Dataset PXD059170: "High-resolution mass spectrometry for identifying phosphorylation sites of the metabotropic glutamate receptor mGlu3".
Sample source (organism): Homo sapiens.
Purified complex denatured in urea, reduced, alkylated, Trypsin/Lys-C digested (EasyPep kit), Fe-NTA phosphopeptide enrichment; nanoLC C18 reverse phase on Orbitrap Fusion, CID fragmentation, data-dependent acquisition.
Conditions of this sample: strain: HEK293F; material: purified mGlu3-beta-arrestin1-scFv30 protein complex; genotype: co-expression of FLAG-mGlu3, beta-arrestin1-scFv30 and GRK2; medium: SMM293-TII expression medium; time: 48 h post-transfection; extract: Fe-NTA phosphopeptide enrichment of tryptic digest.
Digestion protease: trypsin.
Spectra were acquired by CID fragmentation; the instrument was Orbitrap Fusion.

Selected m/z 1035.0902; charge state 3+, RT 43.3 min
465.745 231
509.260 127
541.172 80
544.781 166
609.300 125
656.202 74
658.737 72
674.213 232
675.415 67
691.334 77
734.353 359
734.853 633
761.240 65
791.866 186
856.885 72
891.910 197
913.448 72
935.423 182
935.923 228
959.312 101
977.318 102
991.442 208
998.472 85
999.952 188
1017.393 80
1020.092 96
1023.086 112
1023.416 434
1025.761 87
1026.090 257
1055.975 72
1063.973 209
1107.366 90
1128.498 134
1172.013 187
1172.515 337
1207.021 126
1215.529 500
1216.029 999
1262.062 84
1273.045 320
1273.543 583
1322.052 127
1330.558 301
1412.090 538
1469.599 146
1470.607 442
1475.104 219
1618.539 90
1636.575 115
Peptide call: [+27.9949]-HDYDDSSEEQSAEDSYEASPGSETQRR
Conf.: very likely
Mods: formylation on the N-terminus
Error: +9.4 ppm
Explained intensity: 73%
From protein: RNA-binding protein 10 (RBM10, P98175)
Precursor neutral mass: 3102.249 Da
Ion assignments:
465.745 231 y8 2+
509.260 127 y9 2+
541.172 80 b4-H2O
544.781 166 y10 2+
609.300 125 y11 2+
656.202 74 b5-H2O
658.737 72 ?
674.213 232 b5
675.415 67 ?
691.334 77 ?
734.353 359 y13 2+
734.853 633 y13 2+ isotope
761.240 65 b6
791.866 186 y14 2+
856.885 72 ?
891.910 197 y16 2+
913.448 72 ?
935.423 182 y17 2+
935.923 228 y17 2+ isotope
959.312 101 b8-H2O
977.318 102 b8
991.442 208 ?
998.472 85 ?
999.952 188 ?
1017.393 80 ?
1020.092 96 ?
1023.086 112 ?
1023.416 434 ?
1025.761 87 ?
1026.090 257 ?
1055.975 72 ?
1063.973 209 y19 2+
1107.366 90 ?
1128.498 134 y20 2+
1172.013 187 y21 2+
1172.515 337 y21 2+ isotope
1207.021 126 y22-NH3 2+
1215.529 500 y22 2+
1216.029 999 y22 2+ isotope
1262.062 84 ?
1273.045 320 y23 2+
1273.543 583 y23 2+ isotope
1322.052 127 y24-NH3 2+
1330.558 301 y24 2+
1412.090 538 y25 2+
1469.599 146 y26 2+
1470.607 442 ?
1475.104 219 ?
1618.539 90 ?
1636.575 115 b14